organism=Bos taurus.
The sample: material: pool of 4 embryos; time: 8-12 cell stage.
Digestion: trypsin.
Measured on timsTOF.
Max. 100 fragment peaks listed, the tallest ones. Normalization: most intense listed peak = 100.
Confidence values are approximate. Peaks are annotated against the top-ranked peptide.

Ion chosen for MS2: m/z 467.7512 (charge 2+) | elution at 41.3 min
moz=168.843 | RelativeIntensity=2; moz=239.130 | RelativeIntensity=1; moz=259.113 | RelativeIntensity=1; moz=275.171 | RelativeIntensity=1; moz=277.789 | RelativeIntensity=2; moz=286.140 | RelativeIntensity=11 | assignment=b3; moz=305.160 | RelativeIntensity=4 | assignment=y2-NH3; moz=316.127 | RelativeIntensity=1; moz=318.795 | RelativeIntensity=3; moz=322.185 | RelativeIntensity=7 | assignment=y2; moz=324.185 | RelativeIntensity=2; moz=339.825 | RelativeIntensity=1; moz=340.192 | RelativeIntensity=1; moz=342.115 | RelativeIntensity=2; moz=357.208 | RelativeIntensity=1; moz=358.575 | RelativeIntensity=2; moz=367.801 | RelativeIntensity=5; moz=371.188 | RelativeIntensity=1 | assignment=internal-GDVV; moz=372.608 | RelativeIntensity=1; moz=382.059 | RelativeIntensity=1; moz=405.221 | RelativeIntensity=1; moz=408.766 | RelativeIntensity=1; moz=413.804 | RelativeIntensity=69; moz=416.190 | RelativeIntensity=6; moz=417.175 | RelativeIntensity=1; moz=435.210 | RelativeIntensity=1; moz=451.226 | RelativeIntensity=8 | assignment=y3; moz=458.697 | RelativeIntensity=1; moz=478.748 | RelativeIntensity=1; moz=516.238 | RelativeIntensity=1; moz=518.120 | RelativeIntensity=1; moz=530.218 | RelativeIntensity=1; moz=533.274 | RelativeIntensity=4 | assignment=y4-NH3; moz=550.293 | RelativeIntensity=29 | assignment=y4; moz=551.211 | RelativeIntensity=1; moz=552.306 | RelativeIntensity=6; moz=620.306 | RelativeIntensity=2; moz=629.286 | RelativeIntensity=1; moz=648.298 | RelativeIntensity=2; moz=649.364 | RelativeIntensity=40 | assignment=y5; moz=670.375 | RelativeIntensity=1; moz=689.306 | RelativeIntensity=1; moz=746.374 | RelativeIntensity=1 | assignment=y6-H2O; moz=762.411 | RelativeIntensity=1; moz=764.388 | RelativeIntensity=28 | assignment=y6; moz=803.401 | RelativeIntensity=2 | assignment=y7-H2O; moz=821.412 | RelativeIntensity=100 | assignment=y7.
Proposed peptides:
- IGDVVEFR: very strong, 99%
PTMs: none
Precursor mass error: -4.4 ppm
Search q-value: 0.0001
Protein: NADH-cytochrome b5 reductase 1 (CYB5R1, Q3MHW9)
Taxon: Bos taurus
Order not shown by the fragments: F7-R8